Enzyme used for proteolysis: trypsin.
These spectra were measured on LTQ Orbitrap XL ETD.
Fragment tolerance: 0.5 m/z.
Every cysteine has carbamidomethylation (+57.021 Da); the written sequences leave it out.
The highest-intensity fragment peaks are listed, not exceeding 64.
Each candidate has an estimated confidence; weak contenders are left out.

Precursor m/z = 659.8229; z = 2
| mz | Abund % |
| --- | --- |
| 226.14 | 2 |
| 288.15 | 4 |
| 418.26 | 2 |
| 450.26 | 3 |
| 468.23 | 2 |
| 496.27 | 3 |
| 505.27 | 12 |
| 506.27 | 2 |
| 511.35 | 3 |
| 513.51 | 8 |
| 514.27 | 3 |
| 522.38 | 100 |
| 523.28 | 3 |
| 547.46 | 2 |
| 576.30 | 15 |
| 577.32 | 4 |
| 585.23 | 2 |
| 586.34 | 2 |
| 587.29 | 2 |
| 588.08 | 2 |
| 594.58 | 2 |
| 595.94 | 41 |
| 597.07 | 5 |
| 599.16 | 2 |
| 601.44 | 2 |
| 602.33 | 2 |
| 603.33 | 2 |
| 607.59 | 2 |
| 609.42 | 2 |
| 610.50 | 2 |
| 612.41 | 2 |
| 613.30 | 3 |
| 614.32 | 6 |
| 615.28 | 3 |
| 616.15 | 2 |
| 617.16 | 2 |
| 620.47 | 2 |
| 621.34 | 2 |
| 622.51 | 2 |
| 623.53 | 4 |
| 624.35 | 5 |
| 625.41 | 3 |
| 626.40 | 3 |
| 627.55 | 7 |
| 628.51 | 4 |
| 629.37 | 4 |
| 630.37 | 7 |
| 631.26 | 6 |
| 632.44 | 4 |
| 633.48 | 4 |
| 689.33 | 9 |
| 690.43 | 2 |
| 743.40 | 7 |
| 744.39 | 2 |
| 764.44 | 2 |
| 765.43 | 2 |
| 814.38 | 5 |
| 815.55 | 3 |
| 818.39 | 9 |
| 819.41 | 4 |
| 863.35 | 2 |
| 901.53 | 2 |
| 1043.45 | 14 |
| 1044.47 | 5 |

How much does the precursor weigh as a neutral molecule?
Neutral mass: 1317.631 Da; formula: (m/z − 1.00728) × 2.

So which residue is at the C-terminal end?
Arginine, written R.

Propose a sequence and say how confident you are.
GAFPQEIASNER, confident, 99%

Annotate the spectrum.
418.26 (y3+), 505.27 (y4+), 506.27 (y4+ iso1), 513.51 (y9-H2O++), 522.38 (y9++), 576.30 (y5+), 577.32 (y5+ iso1), 595.94 (y10++), 602.33 (a6+), 613.30 (b6-NH3+), 630.37 (b6+), 689.33 (y6+), 690.43 (y6+ iso1), 743.40 (b7+), 744.39 (b7+ iso1), 814.38 (b8+), 815.55 (b8+ iso1), 818.39 (y7+), 819.41 (y7+ iso1), 901.53 (b9+), 1043.45 (y9+), 1044.47 (y9+ iso1)